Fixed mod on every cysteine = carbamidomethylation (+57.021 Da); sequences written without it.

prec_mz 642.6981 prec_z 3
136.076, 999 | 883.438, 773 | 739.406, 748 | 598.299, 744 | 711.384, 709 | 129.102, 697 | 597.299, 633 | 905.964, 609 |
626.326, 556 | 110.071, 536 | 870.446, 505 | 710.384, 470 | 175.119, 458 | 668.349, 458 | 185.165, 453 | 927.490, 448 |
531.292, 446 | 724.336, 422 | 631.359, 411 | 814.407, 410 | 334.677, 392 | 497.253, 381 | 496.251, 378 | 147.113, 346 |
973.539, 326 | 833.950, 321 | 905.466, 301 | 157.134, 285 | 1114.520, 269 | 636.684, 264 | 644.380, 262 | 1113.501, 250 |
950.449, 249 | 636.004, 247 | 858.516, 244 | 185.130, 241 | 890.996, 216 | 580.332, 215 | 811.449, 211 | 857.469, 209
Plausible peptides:
1) LVFRDVKDTILHDNLK: 99%
Mods: none
Chemical formula: C87H144N24O25
Monoisotopic mass: 1925.0734 Da
Matched intensity: 30%
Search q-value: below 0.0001
Residues the ladder does not order: L1-V2, F3-D5, V6-K7, T9-I10, H12-N14
Ions assigned: y1 147.113, y5 626.326, y6 739.406, y14(2+) 857.469, b5 631.359, b7 858.516, b8 973.539, b14(2+) 833.950, y1-18 129.102, a2 185.165, parent-18(3+) 636.684, Imm-H 110.071

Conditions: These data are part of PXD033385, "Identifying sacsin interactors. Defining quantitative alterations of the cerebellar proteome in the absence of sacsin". The study covers Homo sapiens and Mus musculus. Proteolysis: trypsin. Peptide fragmentation: HCD.